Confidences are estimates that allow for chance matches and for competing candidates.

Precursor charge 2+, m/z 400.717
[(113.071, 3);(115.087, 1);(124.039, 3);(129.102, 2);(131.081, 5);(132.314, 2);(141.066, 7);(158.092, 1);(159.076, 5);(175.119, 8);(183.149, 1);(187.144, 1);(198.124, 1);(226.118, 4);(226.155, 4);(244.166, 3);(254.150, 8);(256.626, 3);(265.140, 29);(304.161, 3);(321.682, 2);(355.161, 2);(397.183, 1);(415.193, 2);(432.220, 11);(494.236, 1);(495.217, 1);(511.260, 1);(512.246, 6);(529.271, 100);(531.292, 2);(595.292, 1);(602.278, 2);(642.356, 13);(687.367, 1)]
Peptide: GTLPQER 0.98
Formula: C33H57N11O12
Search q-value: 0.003
Protein's organism: Homo sapiens
Precursor neutral mass: 799.419 Da
Order taken from the database: G1-T2
Annotation:
131.081 a(2)
141.066 b(2)-H2O
158.092 y(1)-NH3
159.076 b(2)
175.119 y(1)
198.124 internal PQ-CO
226.118 internal PQ
244.166 a(3)
254.150 b(3)-H2O
256.626 y(4)-NH3++
265.140 y(4)++
304.161 y(2)
321.682 y(5)++
355.161 internal PQE
415.193 y(3)-NH3
432.220 y(3)
511.260 y(4)-H2O
512.246 y(4)-NH3
529.271 y(4)
642.356 y(5)

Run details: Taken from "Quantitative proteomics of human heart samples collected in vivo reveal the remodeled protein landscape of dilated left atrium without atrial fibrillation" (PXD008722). Organism(s): Homo sapiens. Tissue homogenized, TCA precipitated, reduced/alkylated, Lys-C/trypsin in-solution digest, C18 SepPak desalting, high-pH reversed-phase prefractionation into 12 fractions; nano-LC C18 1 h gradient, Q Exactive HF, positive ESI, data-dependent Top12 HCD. Sample details: material: right atrium biopsy; clinical group: mitral valve regurgitation; fraction: 7. The digestion used trypsin. Spectra were acquired by HCD fragmentation.